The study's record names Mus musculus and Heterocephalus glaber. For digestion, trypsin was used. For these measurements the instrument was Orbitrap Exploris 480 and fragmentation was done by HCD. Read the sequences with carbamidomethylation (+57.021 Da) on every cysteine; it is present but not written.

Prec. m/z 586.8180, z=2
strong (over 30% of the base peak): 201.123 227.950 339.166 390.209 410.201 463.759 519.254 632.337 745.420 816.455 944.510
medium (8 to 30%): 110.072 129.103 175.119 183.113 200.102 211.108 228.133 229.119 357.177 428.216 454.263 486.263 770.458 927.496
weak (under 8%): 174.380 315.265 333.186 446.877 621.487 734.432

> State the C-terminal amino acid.
Arginine, symbol R.

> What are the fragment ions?
175.119 is y1 +R; 333.186 is y3 +TG; 390.209 is y4 +G; 519.254 is y5 +E; 632.337 is y6 +L; 745.420 is y7 +L; 816.455 is y8 +A; 944.510 is y9 +Q; 229.119 is b2 +EV; 357.177 is b3 +Q; 428.216 is b4 +A; 927.496 is y9-17; 463.759 is y9-18^2; 211.108 is b2-18; 339.166 is b3-18; 410.201 is b4-18; 201.123 is a2; 200.102 is QA internal; 228.133 is VQ internal

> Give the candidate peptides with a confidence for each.
EVQALLEGTGR (confidence 99%)

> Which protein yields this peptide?
Copper chaperone for superoxide dismutase (CCS, G5BWZ0, Heterocephalus glaber), residues 61 to 71.